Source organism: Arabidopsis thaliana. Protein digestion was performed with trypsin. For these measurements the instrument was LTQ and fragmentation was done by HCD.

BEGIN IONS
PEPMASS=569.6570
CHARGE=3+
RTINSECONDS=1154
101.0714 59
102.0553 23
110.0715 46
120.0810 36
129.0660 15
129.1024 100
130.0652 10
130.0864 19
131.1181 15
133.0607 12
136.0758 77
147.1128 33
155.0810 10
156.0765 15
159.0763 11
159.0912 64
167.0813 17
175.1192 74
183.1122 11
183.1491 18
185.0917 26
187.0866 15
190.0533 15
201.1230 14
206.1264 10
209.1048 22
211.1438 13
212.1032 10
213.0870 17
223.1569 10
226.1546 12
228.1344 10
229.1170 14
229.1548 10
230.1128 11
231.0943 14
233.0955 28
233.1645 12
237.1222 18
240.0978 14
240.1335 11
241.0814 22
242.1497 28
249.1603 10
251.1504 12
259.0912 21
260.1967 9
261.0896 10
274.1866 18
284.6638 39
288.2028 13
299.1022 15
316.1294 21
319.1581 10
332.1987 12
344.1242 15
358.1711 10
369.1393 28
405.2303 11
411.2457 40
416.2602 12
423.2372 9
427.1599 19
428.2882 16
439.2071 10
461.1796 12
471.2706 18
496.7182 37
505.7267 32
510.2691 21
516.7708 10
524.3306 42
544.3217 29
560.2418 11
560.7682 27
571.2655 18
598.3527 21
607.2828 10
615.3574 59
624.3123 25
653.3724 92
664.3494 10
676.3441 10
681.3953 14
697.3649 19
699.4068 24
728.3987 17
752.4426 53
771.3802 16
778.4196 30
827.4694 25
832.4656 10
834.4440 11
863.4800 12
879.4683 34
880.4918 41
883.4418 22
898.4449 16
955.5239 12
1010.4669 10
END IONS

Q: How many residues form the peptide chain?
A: A total of 15 residues.

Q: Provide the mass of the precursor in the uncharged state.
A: It is 1705.949 Da, since (m/z − 1.00728) × 3 gives that value.

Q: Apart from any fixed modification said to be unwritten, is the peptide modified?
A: No, none.

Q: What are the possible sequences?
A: KPLTGTTQQVEIHVR
ID confidence: 99%
Other possibilities: nothing close

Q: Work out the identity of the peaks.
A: y5 653.3724 | y1 175.1192 | Q immonium 101.0714 | y6 752.4426 | H immonium 110.0715 | y4 524.3306 | y7 880.4918 | y3 411.2457 | b8 827.4694 | b7 699.4068 | E immonium 102.0553 | b6 598.3527 | y2 274.1866 | b7-H2O 681.3953 | b9 955.5239 | y7-NH3 863.4800 | b2 226.1546 | b8-H2O(2+) 405.2303 | y3(2+) 206.1264 | b5(2+) 249.1603 | internal-TQQ 358.1711 | y12-NH3(2+) 676.3441
Apparently also in the isolation window: EMTYAQQLR (2+), giving b2 261.0896 | y2 288.2028 | y3 416.2602 | y4 544.3217 | y5 615.3574 | y6 778.4196 | y7 879.4683